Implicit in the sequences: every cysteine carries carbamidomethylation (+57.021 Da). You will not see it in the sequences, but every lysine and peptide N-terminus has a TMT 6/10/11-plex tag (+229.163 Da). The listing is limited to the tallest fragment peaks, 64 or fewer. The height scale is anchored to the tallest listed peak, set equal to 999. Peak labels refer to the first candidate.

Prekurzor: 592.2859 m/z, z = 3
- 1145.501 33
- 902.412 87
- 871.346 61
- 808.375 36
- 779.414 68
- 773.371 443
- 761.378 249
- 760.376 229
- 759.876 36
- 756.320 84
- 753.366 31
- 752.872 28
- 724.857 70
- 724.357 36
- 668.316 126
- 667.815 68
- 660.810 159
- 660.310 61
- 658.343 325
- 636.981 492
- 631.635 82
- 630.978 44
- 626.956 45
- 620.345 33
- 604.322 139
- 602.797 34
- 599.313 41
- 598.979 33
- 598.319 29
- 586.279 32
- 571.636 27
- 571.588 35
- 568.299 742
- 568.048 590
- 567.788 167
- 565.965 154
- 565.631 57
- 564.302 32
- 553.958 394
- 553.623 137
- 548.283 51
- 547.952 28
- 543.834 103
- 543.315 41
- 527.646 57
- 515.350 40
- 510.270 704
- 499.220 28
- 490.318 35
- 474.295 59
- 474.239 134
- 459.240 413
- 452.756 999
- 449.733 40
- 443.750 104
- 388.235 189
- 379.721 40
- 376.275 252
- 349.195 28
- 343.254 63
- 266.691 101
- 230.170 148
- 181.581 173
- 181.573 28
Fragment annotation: {"376.275": "y1", "266.691": "y2 2+", "388.235": "y4 2+", "452.756": "y5 2+", "510.270": "y6 2+", "567.788": "y7 2+", "343.254": "b1", "474.295": "b2", "756.320": "b4", "871.346": "b5", "515.350": "y2-NH3", "379.721": "y4-NH3 2+", "443.750": "y5-H2O 2+", "667.815": "y9-H3PO4 2+", "543.315": "b3-H3PO4", "658.343": "b4-H3PO4", "773.371": "b5-H3PO4", "902.412": "b6-H3PO4", "1145.501": "b8-H3PO4", "586.279": "p-H2O 3+", "230.170": "cleaved tag"}
ID: IMS[+79.9663]DDENERK [99%]
Modifications: phosphorylation on S3
Precursor error: -0.9 ppm
Intensity explained: 43%
Backbone bonds with an ion: 8 of 9
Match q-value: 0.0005
Protein match: Phosphoinositide phospholipase C (PF3D7_1013500, Q8IJR0)
Protein positions: 28-37
Neutral mass: 1773.836 Da
Order taken from the database: N7-E8

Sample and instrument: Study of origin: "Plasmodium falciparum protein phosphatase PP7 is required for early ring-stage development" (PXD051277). Species: Plasmodium falciparum 3D7. The study examines the role of the calcium-dependent phosphatase PP7 in asexual blood-stage Plasmodium falciparum using a rapamycin-inducible DiCre gene disruption line. Schizonts from vehicle (DMSO) and rapamycin-treated PP7-HA:loxP parasites (five replicates each) were pooled into one TMT10plex set for phosphoproteomics, so each run mixes both conditions. Sample conditions: strain: 3D7 DiCre PP7-HA:loxP; material: schizonts (saponin-lysed parasite pellet); medium: RPMI 1640 with Albumax II in human erythrocytes; extract: SMOAC phosphopeptide enrichment, basic reversed-phase fractionation; tmt channels: vehicle (DMSO) vs rapamycin-induced PP7 disruption, 5 each; fraction: fraction 4. The proteins had been digested by trypsin. The peptide ions were fragmented by CID; the mass spectrometer was Orbitrap Eclipse.